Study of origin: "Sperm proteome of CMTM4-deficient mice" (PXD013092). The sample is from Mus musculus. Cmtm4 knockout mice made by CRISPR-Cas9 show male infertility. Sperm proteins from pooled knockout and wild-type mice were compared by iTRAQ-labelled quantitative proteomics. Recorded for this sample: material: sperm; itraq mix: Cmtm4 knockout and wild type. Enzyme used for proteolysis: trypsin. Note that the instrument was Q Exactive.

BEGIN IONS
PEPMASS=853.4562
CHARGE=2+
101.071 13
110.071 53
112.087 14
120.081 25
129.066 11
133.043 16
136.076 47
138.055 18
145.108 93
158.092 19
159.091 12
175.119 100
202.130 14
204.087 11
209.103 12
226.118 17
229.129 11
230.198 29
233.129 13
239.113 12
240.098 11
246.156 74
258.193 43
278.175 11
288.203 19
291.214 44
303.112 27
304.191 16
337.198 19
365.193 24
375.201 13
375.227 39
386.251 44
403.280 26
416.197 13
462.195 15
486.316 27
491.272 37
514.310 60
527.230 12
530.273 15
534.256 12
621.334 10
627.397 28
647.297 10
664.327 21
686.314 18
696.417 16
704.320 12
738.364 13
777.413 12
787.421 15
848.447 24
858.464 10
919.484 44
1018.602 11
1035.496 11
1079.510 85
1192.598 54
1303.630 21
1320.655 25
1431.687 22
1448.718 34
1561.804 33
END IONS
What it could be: {"(itraq4)-LQQLC(cam)AALTSTEAR": 0.99}
Chemical formula: C68[13C]3H124N21[15N]O24S | Precursor mass error: +1.6 ppm | Bonds covered: 11 of 13 | Protein: Pericentrin (Pcnt, P48725) | Residues: 2180-2193 | Species: Mus musculus | Neutral mass: 1704.898 Da
Fragment matches: 175.119 is y1, 246.156 is y2, 375.201 is y3, 664.327 is y6, 777.413 is y7, 848.447 is y8, 919.484 is y9, 1079.510 is y10, 1192.598 is y11, 1320.655 is y12, 1448.718 is y13, 258.193 is b1, 386.251 is b2, 514.310 is b3, 627.397 is b4, 787.421 is b5, 858.464 is b6, 158.092 is y1-NH3, 229.129 is y2-NH3, 647.297 is y6-NH3, 1303.630 is y12-NH3, 1431.687 is y13-NH3, 230.198 is a1, 486.316 is a3, 303.112 is int(C(cam)AA), 416.197 is int(LC(cam)AA), 101.071 is immonium Q, 112.087 is immonium R-NH3, 133.043 is immonium C(cam), 145.108 is cleaved tag